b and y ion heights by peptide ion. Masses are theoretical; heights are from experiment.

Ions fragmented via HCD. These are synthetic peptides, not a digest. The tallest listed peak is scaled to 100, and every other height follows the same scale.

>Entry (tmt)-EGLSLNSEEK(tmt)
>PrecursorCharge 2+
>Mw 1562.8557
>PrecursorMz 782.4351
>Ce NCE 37
# m/z  INTENSITY %  assignment
359.213  79  b1
376.276  92  y1
416.234  77  b2
505.318  66  y2
529.318  80  b3
616.350  100  b4
634.361  28  y3
721.393  49  y4
729.434  41  b5
835.436  63  y5
843.477  54  b6
930.509  22  b7
948.520  32  y6
1035.552  53  y7
1059.552  32  b8
1148.636  9  y8
1188.595  32  b9
1205.657  46  y9

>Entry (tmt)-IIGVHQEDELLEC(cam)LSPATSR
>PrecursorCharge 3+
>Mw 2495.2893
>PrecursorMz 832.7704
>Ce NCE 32
# m/z  INTENSITY %  assignment
175.119  3  y1
262.151  2  y2
343.254  4  b1
363.199  2  y3
375.247  11  b5^2
434.236  1  y4
439.276  22  b6^2
456.338  3  b2
503.798  18  b7^2
513.360  6  b3
531.289  23  y5
561.311  41  b8^2
612.428  22  b4
618.321  26  y6
625.833  100  b9^2
682.375  59  b10^2
731.405  14  y7
738.917  17  b11^2
749.487  16  b5
803.438  18  b12^2
874.412  2  y15^2
877.546  2  b6
883.453  7  b13^2
891.435  28  y8
939.995  2  b14^2
942.941  2  y16^2
983.511  3  b15^2
1006.588  1  b7
1020.478  39  y9
1121.615  2  b8
1133.562  28  y10
1246.646  9  y11
1250.658  2  b9
1363.742  2  b10
1375.689  5  y12
1476.826  1  b11
1490.716  6  y13
1619.758  5  y14

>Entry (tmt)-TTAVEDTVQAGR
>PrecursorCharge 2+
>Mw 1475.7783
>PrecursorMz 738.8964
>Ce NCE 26
# m/z  INTENSITY %  assignment
175.119  12  y1
303.178  7  y3
331.218  32  b1
431.236  4  y4
432.266  14  b2
503.303  16  b3
530.305  3  y5
602.371  20  b4
631.352  100  y6
731.414  28  b5
746.379  19  y7
846.441  89  b6
875.422  17  y8
947.488  11  b7
974.490  16  y9
1045.527  18  y10
1046.557  24  b8
1146.575  35  y11
1174.615  12  b9
1245.652  5  b10
1302.674  9  b11

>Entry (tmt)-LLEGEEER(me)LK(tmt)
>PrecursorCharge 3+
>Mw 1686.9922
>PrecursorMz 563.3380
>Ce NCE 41
# m/z  INTENSITY %  assignment
330.242  32  y3^2
343.254  76  b1
376.276  90  y1
394.763  100  y4^2
456.338  46  b2
459.285  28  y5^2
489.360  94  y2
523.806  2  y6^2
552.317  38  y7^2
585.381  47  b3
600.327  10  b8^2
616.838  17  y8^2
642.402  34  b4
656.869  3  b9^2
673.380  46  y9^2
771.445  54  b5
788.519  3  y4
900.488  36  b6
917.562  2  y5
1029.530  18  b7
1103.626  12  y7
1232.668  10  y8
1345.752  8  y9

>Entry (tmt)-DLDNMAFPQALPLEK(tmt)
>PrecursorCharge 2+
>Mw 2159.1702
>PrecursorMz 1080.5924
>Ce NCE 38
# m/z  INTENSITY %  assignment
345.197  24  b1
376.276  32  y1
458.281  7  b2
505.318  17  y2
573.308  47  b3
618.402  5  y3
687.351  35  b4
715.455  100  y4
818.392  41  b5
828.539  13  y5
889.429  60  b6
899.576  9  y6
1027.635  2  y7
1036.497  39  b7
1124.688  24  y8
1261.608  5  b9
1271.756  3  y9
1332.646  4  b10
1342.793  2  y10
1445.730  3  b11
1587.877  2  y12

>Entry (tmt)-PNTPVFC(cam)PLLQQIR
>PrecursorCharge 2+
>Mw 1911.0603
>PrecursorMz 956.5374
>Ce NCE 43
# m/z  INTENSITY %  assignment
175.119  70  y1
288.203  16  y2
327.223  4  b1
416.262  15  y3
434.274  2  y7^2
441.266  100  b2
542.314  68  b3
544.320  12  y4
639.366  3  b4
657.404  12  y5
738.435  51  b5
770.488  2  y6
867.541  25  y7
885.503  34  b6
1027.572  10  y8
1045.534  22  b7
1174.640  10  y9
1255.671  3  b9
1273.708  4  y10
1370.761  26  y11
1471.809  2  y12
1585.852  2  y13

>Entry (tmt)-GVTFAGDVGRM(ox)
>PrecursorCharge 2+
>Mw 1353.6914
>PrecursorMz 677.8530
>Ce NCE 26
# m/z  INTENSITY %  assignment
166.053  6  y1
287.192  7  b1
379.176  2  y3
386.260  16  b2
478.244  100  y4
487.308  7  b3
595.330  28  b10^2
634.376  7  b4
650.293  3  y6
705.413  7  b5
721.330  3  y7
762.435  2  b6
868.398  1  y8
877.462  66  b7
969.446  3  y9
976.530  4  b8
1033.552  1  b9
1068.514  1  y10

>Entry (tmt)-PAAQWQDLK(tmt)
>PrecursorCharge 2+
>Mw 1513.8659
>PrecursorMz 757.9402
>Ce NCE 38
# m/z  INTENSITY %  assignment
327.223  3  b1
376.276  55  y1
398.260  62  b2
469.297  53  b3
489.360  100  y2
597.356  58  b4
604.387  24  y3
732.445  23  y4
783.435  17  b5
911.494  13  b6
918.525  24  y5
1026.521  37  b7
1046.583  9  y6
1117.620  10  y7
1139.605  6  b8
1188.657  5  y8

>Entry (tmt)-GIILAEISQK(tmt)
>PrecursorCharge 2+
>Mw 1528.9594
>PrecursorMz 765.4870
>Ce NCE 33
# m/z  INTENSITY %  assignment
287.192  37  b1
376.276  74  y1
400.276  100  b2
504.334  25  y2
513.360  99  b3
591.366  78  y3
626.444  76  b4
697.481  48  b5
704.450  48  y4
826.524  80  b6
833.493  52  y5
904.530  79  y6
939.608  38  b7
1017.614  64  y7
1026.640  16  b8
1130.698  39  y8
1154.698  6  b9
1243.782  10  y9

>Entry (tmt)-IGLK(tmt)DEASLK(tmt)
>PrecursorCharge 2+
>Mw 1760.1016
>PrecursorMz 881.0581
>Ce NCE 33
# m/z  INTENSITY %  assignment
343.254  79  b1
376.276  99  y1
400.276  16  b2
489.360  28  y2
493.326  27  b5^2
513.360  22  b3
557.847  11  b6^2
576.392  36  y3
593.366  8  b7^2
624.882  12  y7^2
636.882  17  b8^2
647.429  49  y4
681.424  18  y8^2
693.424  16  b9^2
709.935  80  y9^2
776.472  100  y5
870.618  31  b4
891.498  43  y6
985.645  93  b5
1114.687  27  b6
1185.724  20  b7
1248.756  15  y7
1272.756  18  b8
1385.840  23  b9
1418.862  49  y9

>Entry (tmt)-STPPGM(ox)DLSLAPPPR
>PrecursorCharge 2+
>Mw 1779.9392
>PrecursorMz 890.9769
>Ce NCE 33
# m/z  INTENSITY %  assignment
175.119  5  y1
272.172  3  y2
317.202  45  b1
369.224  8  y3
418.250  100  b2
466.277  55  y4
515.303  2  b3
537.314  11  y5
633.829  3  y12^2
669.377  3  b5
682.356  34  y13^2
732.879  2  y14^2
737.430  8  y7
816.412  2  b6
850.515  54  y8
931.439  8  b7
965.541  6  y9
1244.639  2  b10
1266.651  5  y12
1315.677  5  b11
1363.704  11  y13

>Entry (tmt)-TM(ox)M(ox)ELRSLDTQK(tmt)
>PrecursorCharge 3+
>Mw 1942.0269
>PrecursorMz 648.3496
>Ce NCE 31
# m/z  INTENSITY %  assignment
331.218  6  b1
376.276  13  y1
478.253  2  b2
504.334  7  y2
512.262  6  b6^2
555.778  1  b7^2
595.359  100  y8^2
605.382  96  y3
659.880  5  y9^2
669.833  49  b9^2
720.409  18  y4
733.398  3  y10^2
754.331  20  b4
784.387  4  b11^2
806.915  3  y11^2
833.493  6  y5
867.415  3  b5
920.525  12  y6

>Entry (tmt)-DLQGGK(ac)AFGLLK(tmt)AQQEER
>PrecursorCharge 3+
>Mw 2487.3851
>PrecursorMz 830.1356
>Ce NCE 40
# m/z  INTENSITY %  assignment
175.119  51  y1
304.162  41  y2
345.197  100  b1
433.204  6  y3
435.748  12  b6^2
458.281  31  b2
471.266  3  b7^2
559.312  4  y7^2
561.263  8  y4
586.340  35  b3
643.361  12  b4
672.396  4  y9^2
689.321  10  y5
700.383  20  b5
700.907  7  y10^2
760.358  23  y6
774.441  6  y11^2
809.959  4  y12^2
865.024  5  b12^2
870.488  31  b6
941.525  22  b7
952.034  3  y15^2
1016.063  3  y16^2
1088.594  8  b8
1117.616  9  y7
1145.615  9  b9
1230.700  12  y8
1258.699  4  b10
1400.806  7  y10

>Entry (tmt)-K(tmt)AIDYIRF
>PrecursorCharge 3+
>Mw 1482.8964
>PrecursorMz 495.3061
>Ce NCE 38
# m/z  INTENSITY %  assignment
166.086  5  y1
294.218  8  b1^2
322.187  3  y2
329.736  8  b2^2
386.278  6  b3^2
435.271  1  y3
443.792  100  b4^2
525.323  41  b5^2
581.865  14  b6^2
598.335  24  y4
713.362  5  y5
826.446  2  y6
886.576  1  b4
897.483  5  y7